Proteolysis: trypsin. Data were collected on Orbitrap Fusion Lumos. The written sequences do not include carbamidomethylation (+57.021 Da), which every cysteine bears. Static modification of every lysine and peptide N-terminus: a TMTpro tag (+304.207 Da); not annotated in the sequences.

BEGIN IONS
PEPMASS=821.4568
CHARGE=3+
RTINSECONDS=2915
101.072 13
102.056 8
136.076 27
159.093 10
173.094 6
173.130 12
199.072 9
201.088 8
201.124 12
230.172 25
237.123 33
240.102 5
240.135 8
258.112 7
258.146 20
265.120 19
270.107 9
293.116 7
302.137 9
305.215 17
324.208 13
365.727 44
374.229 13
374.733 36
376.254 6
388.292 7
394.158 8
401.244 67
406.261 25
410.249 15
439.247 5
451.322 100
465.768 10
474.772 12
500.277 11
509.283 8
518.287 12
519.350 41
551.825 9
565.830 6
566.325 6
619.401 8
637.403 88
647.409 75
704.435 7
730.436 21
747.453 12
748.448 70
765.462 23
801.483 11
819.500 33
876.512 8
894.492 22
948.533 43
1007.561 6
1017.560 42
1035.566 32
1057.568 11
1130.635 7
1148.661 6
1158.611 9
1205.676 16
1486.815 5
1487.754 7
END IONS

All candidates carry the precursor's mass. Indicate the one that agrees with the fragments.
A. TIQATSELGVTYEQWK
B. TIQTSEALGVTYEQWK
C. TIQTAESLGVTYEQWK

C

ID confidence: confident, 99%
Matched peaks:
ion	m/z
Q immonium	101.072
E immonium	102.056
Y immonium	136.076
W immonium	159.093
internal TA	173.094
internal SL-CO	173.130
internal AE	201.088
internal SL	201.124
internal TY-CO	237.123
internal SLG-H2O	240.135
internal EQ	258.112
internal SLG	258.146
internal TY	265.120
internal YE	293.116
internal TAE	302.137
tag ion	305.215
b(1)	406.261
y(4)-NH3^2	439.247
y(1)	451.322
b(2)	519.350
a(3)	619.401
y(2)	637.403
b(3)	647.409
b(4)-H2O	730.436
y(3)-H2O	747.453
b(4)	748.448
y(3)	765.462
b(5)-H2O	801.483
b(5)	819.500
y(4)-H2O	876.512
y(4)	894.492
b(6)	948.533
b(7)-H2O	1017.560
b(7)	1035.566
y(5)	1057.568
b(8)-H2O	1130.635
b(8)	1148.661
y(6)	1158.611
b(9)	1205.676